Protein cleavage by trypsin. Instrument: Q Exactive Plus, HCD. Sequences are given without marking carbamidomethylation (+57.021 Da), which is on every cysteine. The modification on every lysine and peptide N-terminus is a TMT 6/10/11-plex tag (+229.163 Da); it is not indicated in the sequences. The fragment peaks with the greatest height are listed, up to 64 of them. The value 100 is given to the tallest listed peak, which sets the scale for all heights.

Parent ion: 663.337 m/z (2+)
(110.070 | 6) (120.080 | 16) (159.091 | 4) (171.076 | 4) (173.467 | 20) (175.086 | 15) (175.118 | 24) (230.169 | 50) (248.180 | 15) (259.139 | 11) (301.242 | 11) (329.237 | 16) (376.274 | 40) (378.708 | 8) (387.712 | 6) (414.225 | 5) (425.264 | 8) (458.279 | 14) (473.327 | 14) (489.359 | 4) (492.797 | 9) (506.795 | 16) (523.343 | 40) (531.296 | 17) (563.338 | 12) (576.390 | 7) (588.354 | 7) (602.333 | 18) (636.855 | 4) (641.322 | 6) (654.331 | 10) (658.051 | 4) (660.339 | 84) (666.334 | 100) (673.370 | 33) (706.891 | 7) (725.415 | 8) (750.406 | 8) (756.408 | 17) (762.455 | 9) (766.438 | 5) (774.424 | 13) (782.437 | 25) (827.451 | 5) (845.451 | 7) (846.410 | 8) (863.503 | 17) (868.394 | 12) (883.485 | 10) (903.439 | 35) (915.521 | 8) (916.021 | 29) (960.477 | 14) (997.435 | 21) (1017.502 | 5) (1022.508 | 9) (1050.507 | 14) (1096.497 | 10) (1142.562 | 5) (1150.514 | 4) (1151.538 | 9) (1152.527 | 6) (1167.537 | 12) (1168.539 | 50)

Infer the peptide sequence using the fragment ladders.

Precursor neutral mass is 1324.659 Da (m/z 663.337, charge state 2+).

y series (read from the C-terminus; start 19.018, water plus a proton):
y1 175.118: +156.100 = R
y? 666.334: +491.216 = a gap of unknown composition
y? 868.394: +202.060 = a gap that fits A + M, or D + S (order open)
y? 997.435: +129.041 = E
Step from the final y ion to the whole peptide (MH+): 328.23 = V with the terminal +229.16

In the b series, reading runs from the N-terminus and begins at a proton (1.007):
b1 329.237: +328.230 = V with the terminal +229.16
b2 458.279: +129.042 = E
b4 660.339: +202.060 = a gap that fits A + M, or D + S (order open)
b5 846.410: +186.071 = W
b6 903.439: +57.029 = G
b7 1050.507: +147.068 = F
Going from the last b ion to the whole peptide (MH+ minus water): 257.15 = a gap that fits R + T (order open)

b 1050.507 plus y 175.118 differs from the neutral mass plus two protons by 101.05 = T

Together the steps give VE<202.060>WGFTR, with each open stretch written as its mass.

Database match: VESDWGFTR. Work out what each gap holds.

202.060 = SD (calculated 202.059)
Total: 1324.661 Da calculated, 1324.659 Da from the precursor.

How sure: high, 99%
Annotated peaks: immonium F at 120.080, immonium W at 159.091, y1 at 175.118, whole tag at 230.169, y2-NH3 at 259.139, a1 at 301.242, b1 at 329.237, b2 at 458.279, precursor-H2O^2+ at 654.331, b4 at 660.339, y5 at 666.334, b5 at 846.410, y7 at 868.394, b6 at 903.439, y8 at 997.435, a7 at 1022.508, b7 at 1050.507